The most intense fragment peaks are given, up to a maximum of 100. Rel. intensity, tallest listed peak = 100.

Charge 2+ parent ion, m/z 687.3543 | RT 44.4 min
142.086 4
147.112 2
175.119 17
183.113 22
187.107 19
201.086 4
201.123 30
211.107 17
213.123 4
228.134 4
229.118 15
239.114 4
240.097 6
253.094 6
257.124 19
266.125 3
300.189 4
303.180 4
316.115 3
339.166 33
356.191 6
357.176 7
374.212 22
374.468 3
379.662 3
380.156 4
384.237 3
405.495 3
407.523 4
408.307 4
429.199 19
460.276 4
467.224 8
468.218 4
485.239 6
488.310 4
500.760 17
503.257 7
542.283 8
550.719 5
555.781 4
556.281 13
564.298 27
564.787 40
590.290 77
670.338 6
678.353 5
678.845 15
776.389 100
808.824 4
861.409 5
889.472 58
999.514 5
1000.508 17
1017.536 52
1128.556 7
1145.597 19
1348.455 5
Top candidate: EVQQLK(+58.01)SEAQR, leaning, 75%
Observed mass: 1372.694 Da
Assigned peaks: {"175.119": "y1+ +R", "303.180": "y2+ +Q", "374.212": "y3+ +A", "503.257": "y4+ +E", "590.290": "y5+ +S", "776.389": "y6+ +K(+58.01)", "889.472": "y7+ +L", "1017.536": "y8+ +Q", "1145.597": "y9+ +Q", "229.118": "b2+ +EV", "357.176": "b3+ +Q", "485.239": "b4+ +Q", "1000.508": "b8+", "500.760": "b8++", "999.514": "y8-H2O+", "1128.556": "y9-NH3+", "564.298": "y9-H2O++", "564.787": "y9-NH3++", "211.107": "b2-H2O+", "339.166": "b3-H2O+", "467.224": "b4-H2O+", "201.123": "a2+", "678.353": "precursor-H2O++", "678.845": "precursor-NH3++", "201.086": "int EA", "228.134": "int VQ", "257.124": "int QQ", "356.191": "int VQQ"}

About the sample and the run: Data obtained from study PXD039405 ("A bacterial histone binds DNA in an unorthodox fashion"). Protease used: trypsin. Peptide fragmentation: HCD.